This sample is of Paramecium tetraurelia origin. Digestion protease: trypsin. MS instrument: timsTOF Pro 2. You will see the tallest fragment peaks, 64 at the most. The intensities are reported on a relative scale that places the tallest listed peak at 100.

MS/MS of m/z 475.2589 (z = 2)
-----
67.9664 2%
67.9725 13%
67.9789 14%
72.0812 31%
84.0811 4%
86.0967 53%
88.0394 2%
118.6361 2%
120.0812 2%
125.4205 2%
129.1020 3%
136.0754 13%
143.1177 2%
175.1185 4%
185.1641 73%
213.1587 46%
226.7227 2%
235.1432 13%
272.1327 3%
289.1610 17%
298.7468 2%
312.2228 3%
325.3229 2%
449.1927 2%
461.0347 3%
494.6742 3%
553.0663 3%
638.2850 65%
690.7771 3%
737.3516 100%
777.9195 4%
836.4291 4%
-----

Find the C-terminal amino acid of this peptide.
Arginine, written R.

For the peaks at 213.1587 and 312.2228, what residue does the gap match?
Peak-to-peak difference 99.0641; matches valine (V), residue mass 99.0684.

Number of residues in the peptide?
It contains 8 residues.

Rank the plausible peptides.
LVVYGENR
How sure: almost certain, 98%

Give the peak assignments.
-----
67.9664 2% unassigned
67.9725 13% unassigned
67.9789 14% unassigned
72.0812 31% V immonium
84.0811 4% unassigned
86.0967 53% L/I immonium
88.0394 2% unassigned
118.6361 2% unassigned
120.0812 2% unassigned
125.4205 2% unassigned
129.1020 3% unassigned
136.0754 13% Y immonium
143.1177 2% unassigned
175.1185 4% y(1)
185.1641 73% a(2)
213.1587 46% b(2)
226.7227 2% unassigned
235.1432 13% unassigned
272.1327 3% y(2)-NH3
289.1610 17% y(2)
298.7468 2% unassigned
312.2228 3% b(3)
325.3229 2% unassigned
449.1927 2% unassigned
461.0347 3% unassigned
494.6742 3% unassigned
553.0663 3% unassigned
638.2850 65% y(5)
690.7771 3% unassigned
737.3516 100% y(6)
777.9195 4% unassigned
836.4291 4% y(7)
-----

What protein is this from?
Uncharacterized protein (GSPATT00001876001, A0D718), residues 392 to 399 (not unique: other genes encoding it, 1).